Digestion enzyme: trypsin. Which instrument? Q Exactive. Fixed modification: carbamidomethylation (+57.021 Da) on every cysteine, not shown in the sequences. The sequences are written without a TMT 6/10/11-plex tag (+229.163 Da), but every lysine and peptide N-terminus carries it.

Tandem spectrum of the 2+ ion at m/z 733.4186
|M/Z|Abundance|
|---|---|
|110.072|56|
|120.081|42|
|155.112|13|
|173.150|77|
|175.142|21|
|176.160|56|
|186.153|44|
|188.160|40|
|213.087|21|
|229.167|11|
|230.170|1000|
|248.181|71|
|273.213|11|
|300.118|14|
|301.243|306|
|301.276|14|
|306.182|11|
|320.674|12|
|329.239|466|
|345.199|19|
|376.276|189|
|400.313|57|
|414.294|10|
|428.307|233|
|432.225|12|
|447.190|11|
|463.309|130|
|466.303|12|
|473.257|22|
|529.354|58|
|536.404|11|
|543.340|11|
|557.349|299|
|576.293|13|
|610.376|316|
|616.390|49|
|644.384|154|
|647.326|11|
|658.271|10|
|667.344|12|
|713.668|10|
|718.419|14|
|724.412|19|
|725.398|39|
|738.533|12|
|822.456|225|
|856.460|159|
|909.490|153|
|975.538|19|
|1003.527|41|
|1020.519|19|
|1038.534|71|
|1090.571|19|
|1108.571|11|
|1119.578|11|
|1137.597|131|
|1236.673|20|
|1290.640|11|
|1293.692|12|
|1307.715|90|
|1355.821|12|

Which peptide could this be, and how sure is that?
{"VVESPDFSK": "99%"}

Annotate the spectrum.
whole tag 230.170, b1 329.239, y3 610.376, a1 301.243, b3 557.349, b2 428.307, y5 822.456, y1 376.276, b6 856.460, b4 644.384, y6 909.490, y8 1137.597, y2 463.309, y7 1038.534, a3 529.354, a2 400.313, a4 616.390, F immonium 120.081, b7 1003.527, y4 725.398, internal-PD 213.087, y7-H2O 1020.519, precursor-H2O^2 724.412, b8 1090.571, a7 975.538, internal-SPD 300.118, y8-H2O 1119.578, internal-SPDF 447.190

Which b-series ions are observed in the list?
b1, b2, b3, b4, b6, b7 and b8.